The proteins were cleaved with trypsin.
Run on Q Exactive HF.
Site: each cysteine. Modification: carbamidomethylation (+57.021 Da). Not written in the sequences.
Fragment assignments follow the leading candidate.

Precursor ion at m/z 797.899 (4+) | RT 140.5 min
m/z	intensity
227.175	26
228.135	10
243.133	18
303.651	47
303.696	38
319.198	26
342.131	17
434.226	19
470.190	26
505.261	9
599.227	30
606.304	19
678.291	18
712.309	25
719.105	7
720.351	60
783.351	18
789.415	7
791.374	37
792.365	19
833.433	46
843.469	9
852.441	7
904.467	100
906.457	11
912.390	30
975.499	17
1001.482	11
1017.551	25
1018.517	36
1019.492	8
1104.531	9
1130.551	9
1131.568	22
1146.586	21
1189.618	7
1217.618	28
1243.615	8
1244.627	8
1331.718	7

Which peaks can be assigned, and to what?
m/z 319.20: y3 +TAK
m/z 434.23: y4 +D
m/z 505.26: y5 +A
m/z 606.30: y6 +T
m/z 833.43: y8 +IN
m/z 1017.55: y10 +IA
m/z 1146.59: y11 +E
m/z 1217.62: y12 +A
m/z 227.18: b2 +LI
m/z 720.35: b6
m/z 791.37: b7 +A
m/z 904.47: b8 +I
m/z 1018.52: b9 +N
m/z 1131.57: b10 +I
m/z 1001.48: b9-NH3
m/z 1243.62: b11-NH3
m/z 228.14: internal-IN
m/z 243.13: internal-IE
m/z 342.13: internal-EPD
m/z 470.19: internal-PDEQ
m/z 599.23: internal-PDEQE
m/z 712.31: internal-PDEQEL
m/z 1244.63: b11-NH3 iso1

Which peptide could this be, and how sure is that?
LIFADCAINIEPDEQELAEIAINTADTAK, 0.99